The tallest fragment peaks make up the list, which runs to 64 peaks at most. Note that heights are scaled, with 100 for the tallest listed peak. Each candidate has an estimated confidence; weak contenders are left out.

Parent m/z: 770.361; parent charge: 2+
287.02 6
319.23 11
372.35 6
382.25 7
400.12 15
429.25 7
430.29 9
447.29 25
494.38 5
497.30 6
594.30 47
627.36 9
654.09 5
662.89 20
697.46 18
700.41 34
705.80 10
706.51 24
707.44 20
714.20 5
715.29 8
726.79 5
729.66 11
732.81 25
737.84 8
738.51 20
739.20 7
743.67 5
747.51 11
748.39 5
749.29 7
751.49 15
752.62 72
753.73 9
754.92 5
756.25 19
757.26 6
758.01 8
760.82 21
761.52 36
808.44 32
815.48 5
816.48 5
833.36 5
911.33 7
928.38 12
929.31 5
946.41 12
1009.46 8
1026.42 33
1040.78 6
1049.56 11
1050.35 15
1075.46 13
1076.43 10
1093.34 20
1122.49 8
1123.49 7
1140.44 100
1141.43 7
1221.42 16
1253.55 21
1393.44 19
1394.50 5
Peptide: GASAINW[Dioxidation]TLM[Oxidation]QGDK
Estimated confidence: 90%
Elemental formula: C64H102N18O24S
Matched intensity: 57%
Observed mass: 1538.707 Da
Residues whose order the peaks leave open: G1-A2, G12-D13
Peak identities: 287.02 -> b4 | 319.23 -> y3 | 372.35 -> a5 | 382.25 -> b5-H2O | 400.12 -> b5 | 429.25 -> y4-H2O | 430.29 -> y4-NH3 | 447.29 -> y4 | 497.30 -> b6-NH3 | 594.30 -> y5 | 627.36 -> y10(2+) | 662.89 -> y11(2+) | 706.51 -> y12(2+) | 714.20 -> b7-H2O | 715.29 -> b7-NH3 | 761.52 -> prec-H2O(2+) | 808.44 -> y7 | 815.48 -> b8-H2O | 833.36 -> b8 | 928.38 -> b9-H2O | 946.41 -> b9 | 1009.46 -> y8-NH3 | 1026.42 -> y8 | 1075.46 -> b10-H2O | 1093.34 -> b10 | 1122.49 -> y9-H2O | 1140.44 -> y9 | 1141.43 -> y9 iso1 | 1221.42 -> b11 | 1253.55 -> y10 | 1393.44 -> b13

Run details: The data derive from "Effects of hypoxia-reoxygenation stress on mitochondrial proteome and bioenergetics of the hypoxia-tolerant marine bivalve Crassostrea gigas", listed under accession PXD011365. The sample comes from Magallana gigas. Recorded for this sample: material: gill mitochondria. Cleavage enzyme: trypsin. MS2 fragmentation method: CID. Fragments were measured at unit resolution, so match them within 0.5 m/z.